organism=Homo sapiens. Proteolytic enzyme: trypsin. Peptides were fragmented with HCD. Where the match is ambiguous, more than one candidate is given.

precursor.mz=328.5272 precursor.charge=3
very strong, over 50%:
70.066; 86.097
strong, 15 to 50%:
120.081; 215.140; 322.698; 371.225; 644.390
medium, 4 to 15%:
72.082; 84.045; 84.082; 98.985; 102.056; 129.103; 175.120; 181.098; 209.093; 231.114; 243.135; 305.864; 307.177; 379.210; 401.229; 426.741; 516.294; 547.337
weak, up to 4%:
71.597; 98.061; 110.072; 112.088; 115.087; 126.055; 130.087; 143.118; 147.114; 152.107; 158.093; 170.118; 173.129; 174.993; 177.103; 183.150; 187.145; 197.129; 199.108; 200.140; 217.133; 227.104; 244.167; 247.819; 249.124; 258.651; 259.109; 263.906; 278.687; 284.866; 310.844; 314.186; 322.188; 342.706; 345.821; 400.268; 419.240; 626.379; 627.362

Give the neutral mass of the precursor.
982.560 Da, from (m/z − 1.00728) × 3.

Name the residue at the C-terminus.
Lysine, symbol K.

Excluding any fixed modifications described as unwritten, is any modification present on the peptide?
No, none to report.

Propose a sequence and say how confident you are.
LEPPFRPK
Certainty: confident

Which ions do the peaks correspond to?
70.066 -> immonium P; 84.045 -> immonium E-H2O; 84.082 -> immonium K-NH3; 86.097 -> immonium L/I; 102.056 -> immonium E; 112.088 -> immonium R-NH3; 120.081 -> immonium F; 129.103 -> y1-H2O; 130.087 -> y1-NH3; 147.114 -> y1; 199.108 -> int EP-CO; 209.093 -> int EP-H2O; 215.140 -> a2; 227.104 -> int EP; 243.135 -> b2; 244.167 -> y2; 247.819 -> y6^3; 314.186 -> y5-NH3^2; 322.698 -> y5^2; 371.225 -> y6^2; 400.268 -> y3; 401.229 -> int PFR; 419.240 -> b7^2; 426.741 -> y7-H2O^2; 547.337 -> y4; 627.362 -> y5-NH3; 644.390 -> y5